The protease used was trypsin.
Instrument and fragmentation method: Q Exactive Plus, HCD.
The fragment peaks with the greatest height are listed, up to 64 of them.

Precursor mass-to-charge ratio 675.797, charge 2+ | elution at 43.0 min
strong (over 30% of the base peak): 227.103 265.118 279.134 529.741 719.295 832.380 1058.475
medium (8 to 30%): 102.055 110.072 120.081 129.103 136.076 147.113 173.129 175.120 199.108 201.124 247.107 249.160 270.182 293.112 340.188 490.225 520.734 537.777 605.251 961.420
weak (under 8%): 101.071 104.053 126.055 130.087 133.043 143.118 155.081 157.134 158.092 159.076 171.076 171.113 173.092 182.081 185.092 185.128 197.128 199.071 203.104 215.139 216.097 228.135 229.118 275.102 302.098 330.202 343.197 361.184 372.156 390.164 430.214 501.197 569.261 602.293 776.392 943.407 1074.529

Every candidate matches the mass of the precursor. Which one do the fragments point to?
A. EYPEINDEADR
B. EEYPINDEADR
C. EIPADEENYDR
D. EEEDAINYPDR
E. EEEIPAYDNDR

Answer: A

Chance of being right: 0.99
Fragment assignments: a1 (102.055) | imm(Y) (136.076) | y1-NH3 (158.092) | y1 (175.120) | internal-PE-CO (199.108) | internal-PE (227.103) | internal-IN (228.135) | a2 (265.118) | b2-H2O (275.102) | b2 (293.112) | internal-PEI (340.188) | y3 (361.184) | b3-H2O (372.156) | b3 (390.164) | y4 (490.225) | b4-H2O (501.197) | y9-H2O++ (520.734) | y9++ (529.741) | y5 (605.251) | y6 (719.295) | y7 (832.380) | y8-H2O (943.407) | y8 (961.420) | y9 (1058.475)